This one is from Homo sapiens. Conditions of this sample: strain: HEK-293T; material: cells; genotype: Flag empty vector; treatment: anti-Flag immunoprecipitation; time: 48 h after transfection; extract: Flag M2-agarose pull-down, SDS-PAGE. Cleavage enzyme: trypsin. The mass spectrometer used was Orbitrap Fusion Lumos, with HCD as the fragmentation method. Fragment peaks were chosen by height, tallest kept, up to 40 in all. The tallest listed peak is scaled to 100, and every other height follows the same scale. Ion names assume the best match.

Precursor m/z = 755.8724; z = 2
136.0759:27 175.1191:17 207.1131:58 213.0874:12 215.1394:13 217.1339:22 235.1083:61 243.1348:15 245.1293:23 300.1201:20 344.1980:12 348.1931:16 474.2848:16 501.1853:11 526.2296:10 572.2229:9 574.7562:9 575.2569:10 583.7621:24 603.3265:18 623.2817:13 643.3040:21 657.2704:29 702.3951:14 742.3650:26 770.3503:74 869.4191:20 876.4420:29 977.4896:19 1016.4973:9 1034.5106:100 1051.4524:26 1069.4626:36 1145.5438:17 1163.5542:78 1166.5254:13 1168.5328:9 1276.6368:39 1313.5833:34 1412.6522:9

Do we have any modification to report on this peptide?
Yes. Reportable: propionamide on C7.

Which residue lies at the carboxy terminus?
Arginine, R.

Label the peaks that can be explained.
136.08  immonium Y
175.12  y1
207.11  a2
215.14  internal LE-CO
235.11  b2
243.13  internal LE
348.19  b3
474.28  y3
603.33  y4
702.40  y5
876.44  y6
977.49  y7
1016.50  y8-H2O
1034.51  y8
1145.54  y9-H2O
1163.55  y9
1276.64  y10

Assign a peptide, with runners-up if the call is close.
AYLEGTC[Propionamide]VEWLR (very likely, 90%)

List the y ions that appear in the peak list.
y1, y3, y4, y5, y6, y7, y8, y9 and y10.

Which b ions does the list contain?
b2 and b3.

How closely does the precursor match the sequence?
Error in ppm: +1.1 (calculated m/z 755.8716).